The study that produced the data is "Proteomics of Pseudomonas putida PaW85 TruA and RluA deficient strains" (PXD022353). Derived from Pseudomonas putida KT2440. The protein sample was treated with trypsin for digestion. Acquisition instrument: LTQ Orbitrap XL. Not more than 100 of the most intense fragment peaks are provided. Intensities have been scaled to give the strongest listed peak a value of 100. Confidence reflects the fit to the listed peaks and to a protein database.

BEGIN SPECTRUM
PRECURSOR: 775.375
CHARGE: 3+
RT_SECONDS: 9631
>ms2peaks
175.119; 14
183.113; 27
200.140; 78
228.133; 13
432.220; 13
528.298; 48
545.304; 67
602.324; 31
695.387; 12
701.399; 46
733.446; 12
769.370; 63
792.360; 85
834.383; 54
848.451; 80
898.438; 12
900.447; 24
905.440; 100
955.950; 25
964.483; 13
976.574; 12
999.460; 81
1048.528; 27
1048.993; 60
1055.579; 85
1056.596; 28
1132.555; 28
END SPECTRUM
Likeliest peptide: QVVSDC(cam)MDGENIKDAGGFILR
P(correct): 0.90
Modified residues: carbamidomethylation on C6
Molecular formula: C97H158N28O34S2
Calculated monoisotopic mass: 2323.0937 Da
Intensity explained: 41%
Bonds covered: 9 of 20
Neutral mass: 2323.103 Da
Labelled peaks:
y1	175.12
y7	733.45
y8	848.45
y9	976.57
y13++	695.39
y16++	898.44
y17++	955.95
y18++	999.46
y19++	1048.99
b2	228.13
a2	200.14
prec-H2O+++	769.37